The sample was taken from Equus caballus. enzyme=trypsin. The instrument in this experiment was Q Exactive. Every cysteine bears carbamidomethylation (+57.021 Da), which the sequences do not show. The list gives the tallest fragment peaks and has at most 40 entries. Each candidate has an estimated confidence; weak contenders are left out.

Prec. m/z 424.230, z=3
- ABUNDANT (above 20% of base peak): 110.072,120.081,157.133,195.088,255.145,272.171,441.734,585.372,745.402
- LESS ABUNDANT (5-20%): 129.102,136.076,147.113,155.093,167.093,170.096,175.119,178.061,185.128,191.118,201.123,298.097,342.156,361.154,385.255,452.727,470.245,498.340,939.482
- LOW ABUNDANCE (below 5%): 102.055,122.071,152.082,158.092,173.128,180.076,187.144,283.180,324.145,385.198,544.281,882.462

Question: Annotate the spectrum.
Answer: 110.072 [imm H], 120.081 [imm F], 157.133 [a2], 158.092 [y1-NH3], 167.093 [int GH-CO], 173.128 [int SL-CO], 175.119 [y1], 185.128 [b2], 195.088 [int GH], 201.123 [int SL], 255.145 [y2-NH3], 272.171 [y2], 298.097 [int HC], 342.156 [int FGH], 361.154 [int CSL], 385.255 [y3], 441.734 [y7++], 470.245 [y8++], 498.340 [y4], 585.372 [y5], 745.402 [y6], 882.462 [y7], 939.482 [y8]

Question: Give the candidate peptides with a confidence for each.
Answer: LAFGHCSLLPR, 99%

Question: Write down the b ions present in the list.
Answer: b2.